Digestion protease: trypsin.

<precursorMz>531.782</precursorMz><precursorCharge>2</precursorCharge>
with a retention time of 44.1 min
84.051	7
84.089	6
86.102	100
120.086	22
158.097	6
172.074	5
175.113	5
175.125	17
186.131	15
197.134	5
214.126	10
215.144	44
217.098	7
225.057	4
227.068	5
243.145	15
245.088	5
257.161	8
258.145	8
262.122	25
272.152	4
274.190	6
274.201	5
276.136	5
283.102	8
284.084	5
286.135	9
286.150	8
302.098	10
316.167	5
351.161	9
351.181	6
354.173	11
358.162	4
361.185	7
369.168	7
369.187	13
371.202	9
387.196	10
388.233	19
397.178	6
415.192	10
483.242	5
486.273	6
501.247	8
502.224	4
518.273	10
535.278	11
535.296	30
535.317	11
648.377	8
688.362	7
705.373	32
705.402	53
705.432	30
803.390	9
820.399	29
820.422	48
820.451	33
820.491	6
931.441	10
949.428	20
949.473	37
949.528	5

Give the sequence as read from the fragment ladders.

The neutral mass is 1061.549 Da for the 2+ precursor at m/z 531.782.

y ions read from the C-terminal end; the starting point is water plus a proton (19.018):
y1 175.113: +156.095 = R
y2 274.190: +99.077 = V
y3 388.233: +114.043 = N
y4 535.296: +147.063 = F
y5 648.377: +113.081 = L/I
y6 705.402: +57.025 = G
y7 820.422: +115.020 = D
y8 949.473: +129.051 = E
Last y ion to MH+: 113.08 = L/I

Stepping through the b ions from the N-terminus, beginning from a proton (1.007):
b 358.162: +357.155 = unidentified residues
b 415.192: +57.030 = G

Calculated mass 1061.551 Da; matched peptide IEDGIFNVR. Caveat: nothing in these steps tells L from I.

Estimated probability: 0.99
Identified fragments:
- y1-NH3, 158.097
- y1, 175.113
- a2, 215.144
- y2-NH3, 257.161
- y2, 274.190
- internal-EDG-H2O, 284.084
- internal-DGI, 286.135
- internal-EDG, 302.098
- b3, 358.162
- internal-FNV, 361.185
- y3-NH3, 371.202
- y3, 388.233
- b4-H2O, 397.178
- b4, 415.192
- y4-NH3, 518.273
- y4, 535.296
- y5, 648.377
- y6-NH3, 688.362
- y6, 705.402
- y7-NH3, 803.390
- y7, 820.422
- y8-H2O, 931.441
- y8, 949.473